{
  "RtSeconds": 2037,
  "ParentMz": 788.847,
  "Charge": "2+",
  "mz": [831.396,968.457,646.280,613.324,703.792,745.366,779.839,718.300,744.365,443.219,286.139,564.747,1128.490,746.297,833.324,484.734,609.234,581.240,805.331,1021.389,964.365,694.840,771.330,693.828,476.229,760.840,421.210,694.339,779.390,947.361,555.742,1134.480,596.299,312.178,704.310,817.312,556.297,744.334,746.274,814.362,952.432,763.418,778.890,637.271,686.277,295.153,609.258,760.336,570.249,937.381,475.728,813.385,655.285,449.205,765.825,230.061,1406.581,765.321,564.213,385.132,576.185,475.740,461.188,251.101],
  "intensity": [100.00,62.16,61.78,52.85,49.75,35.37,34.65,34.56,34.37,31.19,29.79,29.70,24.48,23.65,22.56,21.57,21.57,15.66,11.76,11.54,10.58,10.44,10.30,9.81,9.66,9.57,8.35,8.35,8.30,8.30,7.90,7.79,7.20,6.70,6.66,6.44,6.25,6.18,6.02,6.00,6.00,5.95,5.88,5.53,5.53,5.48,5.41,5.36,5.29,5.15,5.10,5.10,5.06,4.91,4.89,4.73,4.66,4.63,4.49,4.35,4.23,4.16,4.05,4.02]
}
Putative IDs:
#1 GLDYC[Carbamidomethyl]HSMGIMHR [0.99]
Modifications: carbamidomethylation on C5 | Chemical formula: C65H101N21O19S3 | Calculated mass: 1575.6745 Da | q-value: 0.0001 | Residues whose order the peaks leave open: H12-R13
Peak annotations: y2 (312.18); y3 (443.22); y4 (556.30); y5 (613.32); y6 (744.37); y7 (831.40); y8 (968.46); y8(2+) (484.73); y9 (1128.49); y9(2+) (564.75); y10(2+) (646.28); y11 (1406.58); y11(2+) (703.79); y12(2+) (760.34); b3 (286.14); b4 (449.21); b5 (609.23); b6 (746.30); b7 (833.32); b8 (964.37); b9 (1021.39); b10 (1134.48); y2-NH3 (295.15); y5-NH3 (596.30); y7-H2O (813.39); y7-NH3 (814.36); y8-H2O(2+) (475.73); y9-H2O(2+) (555.74); y10-H2O(2+) (637.27); a4 (421.21); a5 (581.24); a6 (718.30); a7 (805.33); precursor-H2O(2+) (779.84); internal C[Carbamidomethyl]HS (385.13); internal DYC[Carbamidomethyl]H (576.19); y12(2+) iso1 (760.84)

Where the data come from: The sample material stems from Adineta vaga. Sample details: material: whole animal soluble protein extract. Cleavage enzyme: trypsin. The peptides were measured on timsTOF Pro.